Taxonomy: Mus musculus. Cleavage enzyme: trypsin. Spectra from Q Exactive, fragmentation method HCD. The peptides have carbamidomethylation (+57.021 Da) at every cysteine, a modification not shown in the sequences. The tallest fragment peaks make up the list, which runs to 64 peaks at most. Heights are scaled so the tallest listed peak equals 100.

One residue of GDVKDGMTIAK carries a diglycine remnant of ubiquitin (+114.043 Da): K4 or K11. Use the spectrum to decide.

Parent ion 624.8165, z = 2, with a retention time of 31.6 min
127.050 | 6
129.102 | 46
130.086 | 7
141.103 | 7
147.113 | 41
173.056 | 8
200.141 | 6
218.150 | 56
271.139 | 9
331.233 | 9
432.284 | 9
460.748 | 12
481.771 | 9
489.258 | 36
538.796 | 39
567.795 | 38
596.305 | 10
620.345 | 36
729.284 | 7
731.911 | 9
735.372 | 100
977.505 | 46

The site turns out to be K4: GDVK(gg)DGMTIAK. What is seen for y_1 at 147.113, y_2 at 218.150 and y_7 at 735.372 fits K4 and does not fit K11.

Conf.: very high
Fragment ions: 129.102 [y_1-H2O], 130.086 [y_1-NH3], 147.113 [y_1], 173.056 [b_2], 200.141 [y_2-H2O], 218.150 [y_2], 331.233 [y_3], 432.284 [y_4], 489.258 [y_8 2+], 538.796 [y_9 2+], 596.305 [y_10 2+], 620.345 [y_6], 735.372 [y_7], 977.505 [y_8]